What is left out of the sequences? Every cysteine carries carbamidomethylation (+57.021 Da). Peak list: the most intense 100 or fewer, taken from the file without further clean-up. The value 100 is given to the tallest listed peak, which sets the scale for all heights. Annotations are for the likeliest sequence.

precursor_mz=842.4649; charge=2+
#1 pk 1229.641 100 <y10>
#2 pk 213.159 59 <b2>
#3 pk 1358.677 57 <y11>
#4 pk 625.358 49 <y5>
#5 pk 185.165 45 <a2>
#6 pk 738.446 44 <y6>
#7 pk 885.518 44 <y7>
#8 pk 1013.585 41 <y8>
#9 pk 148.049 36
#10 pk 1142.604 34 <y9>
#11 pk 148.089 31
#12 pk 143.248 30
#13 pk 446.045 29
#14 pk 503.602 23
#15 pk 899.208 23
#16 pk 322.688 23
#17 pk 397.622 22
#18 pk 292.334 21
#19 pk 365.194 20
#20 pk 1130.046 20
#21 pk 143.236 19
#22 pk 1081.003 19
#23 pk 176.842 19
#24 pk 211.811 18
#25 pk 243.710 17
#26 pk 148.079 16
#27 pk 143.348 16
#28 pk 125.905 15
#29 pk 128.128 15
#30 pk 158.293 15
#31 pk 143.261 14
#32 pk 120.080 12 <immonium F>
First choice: VLLESEQFLTELTR[Label:13C(6)]
Match confidence: confident
Alternative assignments: none found
Modified residues: a heavy SILAC label on R14; Calculated monoisotopic mass: 1682.9186 Da; Precursor error: -2.0 ppm; Backbone bonds with an ion: 8 of 13; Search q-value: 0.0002; From protein: Signal recognition particle 14 kDa protein (SRP14, P37108); Position in protein: 2-15; Observed mass: 1682.915 Da; Residues whose order the peaks leave open: V1-L2, T10-R14

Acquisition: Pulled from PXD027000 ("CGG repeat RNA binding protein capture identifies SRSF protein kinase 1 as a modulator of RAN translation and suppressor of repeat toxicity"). The biological material was derived from Homo sapiens. Recorded for this sample: strain: HEK293T; material: cells; extract: FLAG pull-down of PP7-tagged RNA. Protease for the digest: trypsin. Fragmentation was carried out by HCD, with Orbitrap Fusion as the instrument.